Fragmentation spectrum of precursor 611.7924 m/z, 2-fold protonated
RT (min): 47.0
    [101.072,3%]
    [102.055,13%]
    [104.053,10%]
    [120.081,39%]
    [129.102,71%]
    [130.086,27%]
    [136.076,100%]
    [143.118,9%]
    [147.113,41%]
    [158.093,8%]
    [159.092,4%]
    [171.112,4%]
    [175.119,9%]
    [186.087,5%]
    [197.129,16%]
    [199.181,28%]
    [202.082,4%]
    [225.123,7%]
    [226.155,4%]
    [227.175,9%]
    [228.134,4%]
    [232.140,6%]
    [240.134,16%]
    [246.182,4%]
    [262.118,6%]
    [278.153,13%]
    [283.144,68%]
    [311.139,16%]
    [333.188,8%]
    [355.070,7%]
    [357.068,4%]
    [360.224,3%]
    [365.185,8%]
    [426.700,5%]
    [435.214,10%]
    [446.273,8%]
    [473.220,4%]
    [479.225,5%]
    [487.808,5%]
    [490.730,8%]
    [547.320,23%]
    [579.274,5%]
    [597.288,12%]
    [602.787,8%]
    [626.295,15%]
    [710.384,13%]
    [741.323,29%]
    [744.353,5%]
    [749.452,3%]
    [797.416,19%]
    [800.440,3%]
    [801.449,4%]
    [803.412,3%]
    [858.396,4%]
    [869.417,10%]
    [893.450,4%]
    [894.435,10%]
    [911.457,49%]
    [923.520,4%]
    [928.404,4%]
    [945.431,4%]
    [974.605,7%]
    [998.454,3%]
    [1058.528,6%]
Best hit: [-17.0265]-QLEKDFNSMK (confident, 99%)
Modifications: cyclisation to pyroglutamate on the N-terminus
Calculated monoisotopic mass: 1221.5700 Da
Species: Mus musculus
Annotation: 101.07 = Imm-Q; 102.06 = Imm-E; 104.05 = Imm-M; 120.08 = Imm-F; 129.10 = y1-H2O; 130.09 = y1-NH3; 147.11 = y1; 197.13 = a2; 225.12 = b2; 278.15 = y2; 365.19 = y3; 426.70 = y7-NH3^2; 435.21 = y7^2; 473.22 = b8^2; 479.23 = y4; 490.73 = y8-H2O^2; 579.27 = b5-H2O; 597.29 = b5; 602.79 = precursor-H2O^2; 626.30 = y5; 741.32 = y6; 744.35 = b6; 858.40 = b7; 869.42 = y7; 928.40 = b8-NH3; 945.43 = b8; 998.45 = y8

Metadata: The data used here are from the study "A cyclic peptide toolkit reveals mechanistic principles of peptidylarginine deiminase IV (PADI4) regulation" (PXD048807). Derived from Mus musculus. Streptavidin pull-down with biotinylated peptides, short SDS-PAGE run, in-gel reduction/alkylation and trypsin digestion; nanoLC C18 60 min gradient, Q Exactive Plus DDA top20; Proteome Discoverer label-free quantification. Experimental condition: strain: E14 mouse embryonic stem cells; material: cell lysate; genotype: stable expression of human PADI4; extract: cyclic peptide pull-down. Protein cleavage by trypsin. The fragments were produced by HCD.